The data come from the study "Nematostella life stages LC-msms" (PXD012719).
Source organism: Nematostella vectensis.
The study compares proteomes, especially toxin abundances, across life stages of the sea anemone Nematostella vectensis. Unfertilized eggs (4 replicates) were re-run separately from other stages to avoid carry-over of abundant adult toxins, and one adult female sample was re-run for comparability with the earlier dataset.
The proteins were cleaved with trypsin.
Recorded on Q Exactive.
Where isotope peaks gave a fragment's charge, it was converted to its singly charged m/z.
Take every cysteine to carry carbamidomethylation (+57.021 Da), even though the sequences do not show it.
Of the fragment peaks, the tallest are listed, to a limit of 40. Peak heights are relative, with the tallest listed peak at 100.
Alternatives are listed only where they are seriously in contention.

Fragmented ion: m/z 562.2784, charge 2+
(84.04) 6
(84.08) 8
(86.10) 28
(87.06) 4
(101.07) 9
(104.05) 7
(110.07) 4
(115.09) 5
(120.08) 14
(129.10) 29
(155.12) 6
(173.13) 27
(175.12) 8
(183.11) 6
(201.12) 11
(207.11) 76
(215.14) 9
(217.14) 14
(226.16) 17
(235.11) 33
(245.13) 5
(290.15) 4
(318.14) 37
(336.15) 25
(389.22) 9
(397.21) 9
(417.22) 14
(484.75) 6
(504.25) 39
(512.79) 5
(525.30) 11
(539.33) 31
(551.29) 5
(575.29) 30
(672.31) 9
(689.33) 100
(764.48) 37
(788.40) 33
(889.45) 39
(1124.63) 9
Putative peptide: SFTVNASNAGR
ID confidence: 0.99
Competing matches: nothing close
Modified residues: none
Calculated mass: 1122.5418 Da
Intensity explained: 64%
Bonds covered: 7 of 10
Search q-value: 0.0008
Source protein: Calponin-homology (CH) domain-containing protein (NEMVEDRAFT_v1g239614, A7RNL3)
Protein positions: 3298-3308
Specificity: one end was not made by the enzyme
Ion assignments:
* 87.06 = N immonium
* 120.08 = F immonium
* 173.13 = TV-CO internal
* 175.12 = y1
* 183.11 = TV-H2O internal
* 201.12 = TV internal
* 207.11 = a2
* 235.11 = b2
* 318.14 = b3-H2O
* 336.15 = b3
* 417.22 = y4
* 504.25 = y5
* 575.29 = y6
* 689.33 = y7
* 788.40 = y8
* 889.45 = y9